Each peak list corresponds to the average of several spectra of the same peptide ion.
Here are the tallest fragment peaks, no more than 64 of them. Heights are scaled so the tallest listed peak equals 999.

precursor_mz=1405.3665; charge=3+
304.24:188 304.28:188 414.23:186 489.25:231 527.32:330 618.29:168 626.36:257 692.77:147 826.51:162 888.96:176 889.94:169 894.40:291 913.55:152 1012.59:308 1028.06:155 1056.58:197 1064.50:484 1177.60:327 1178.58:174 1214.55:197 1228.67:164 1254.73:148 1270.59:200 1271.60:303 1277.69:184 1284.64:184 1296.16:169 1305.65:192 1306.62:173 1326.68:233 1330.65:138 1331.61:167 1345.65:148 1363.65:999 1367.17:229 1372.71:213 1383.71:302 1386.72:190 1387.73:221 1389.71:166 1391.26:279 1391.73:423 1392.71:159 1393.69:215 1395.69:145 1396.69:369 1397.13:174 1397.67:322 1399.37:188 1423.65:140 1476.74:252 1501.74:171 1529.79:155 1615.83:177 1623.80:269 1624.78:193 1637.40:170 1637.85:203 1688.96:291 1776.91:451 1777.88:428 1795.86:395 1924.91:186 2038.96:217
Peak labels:
489.25 → y4
618.29 → y5
894.40 → y7
1064.50 → y9
1177.60 → y10
1306.62 → y11
1363.65 → y12
1476.74 → y13
1623.80 → y14
1795.86 → y16
2038.96 → y18
414.23 → b5
527.32 → b6
1012.59 → b10
1296.16 → b24^2+
1345.65 → y12-18
1777.88 → y16-18
889.94 → y16-17^2+
1305.65 → y23-18^2+
1399.37 → precursor-18^3+
1178.58 → y10 isotope
1624.78 → y14 isotope
Ranked matches:
- GSVAVLIKDEEGKEMILSYLN[Deamidated]QGDFIGELGLFEEGQER 0.90
Modifications: deamidation on N21 | Share of listed intensity explained: 41% | Cleavages seen: 14 of 37 | Protein: DNA-binding transcriptional dual regulator CRP (crp, P0ACJ8) | Location: 46-83 | Protein's organism: Escherichia coli | Residues the ladder does not order: G1-V5, I7-E10, E11-L20, N21-Q22, G23-D24, G30-L31, F32-E33, G35-R38

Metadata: The material is from Escherichia coli. How were the ions fragmented? By HCD.